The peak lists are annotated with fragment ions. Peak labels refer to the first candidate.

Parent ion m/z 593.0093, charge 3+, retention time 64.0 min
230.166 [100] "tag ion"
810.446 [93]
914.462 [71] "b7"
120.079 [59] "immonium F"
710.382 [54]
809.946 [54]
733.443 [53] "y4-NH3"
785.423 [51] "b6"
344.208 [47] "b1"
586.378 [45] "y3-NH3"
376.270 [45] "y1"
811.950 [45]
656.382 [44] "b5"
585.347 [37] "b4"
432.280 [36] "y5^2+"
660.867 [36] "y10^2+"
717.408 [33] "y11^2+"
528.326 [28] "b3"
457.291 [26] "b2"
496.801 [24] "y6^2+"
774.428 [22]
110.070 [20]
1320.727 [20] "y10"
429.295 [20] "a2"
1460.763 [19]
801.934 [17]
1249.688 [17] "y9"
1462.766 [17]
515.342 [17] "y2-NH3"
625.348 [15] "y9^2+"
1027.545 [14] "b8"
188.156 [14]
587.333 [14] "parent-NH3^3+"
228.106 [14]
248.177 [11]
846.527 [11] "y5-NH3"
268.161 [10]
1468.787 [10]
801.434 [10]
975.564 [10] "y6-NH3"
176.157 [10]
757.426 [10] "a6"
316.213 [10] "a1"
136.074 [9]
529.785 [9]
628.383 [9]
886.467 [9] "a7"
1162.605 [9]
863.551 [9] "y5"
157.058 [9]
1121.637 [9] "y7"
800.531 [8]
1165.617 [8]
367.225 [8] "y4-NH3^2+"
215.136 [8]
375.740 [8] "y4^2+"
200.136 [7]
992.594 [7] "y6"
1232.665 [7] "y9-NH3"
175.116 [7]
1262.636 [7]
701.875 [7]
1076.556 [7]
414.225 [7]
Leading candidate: (+229.16)-NLAGAEELFARK(+229.16)
Posterior probability: 99%
Molecular formula: C74[13C]8H135N19[15N]2O22
Monoisotopic mass: 1776.0300 Da
Precursor mass error: -13.4 ppm
Matched intensity: 64%
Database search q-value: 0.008
Measured neutral mass: 1776.006 Da
Specificity: one end was not made by the enzyme

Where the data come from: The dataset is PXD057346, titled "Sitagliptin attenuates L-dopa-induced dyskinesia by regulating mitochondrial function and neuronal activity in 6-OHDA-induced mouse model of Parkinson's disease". Organism(s): Mus musculus. Proteolysis: trypsin. The peptide ions were fragmented by HCD; the mass spectrometer was Orbitrap Exploris 240.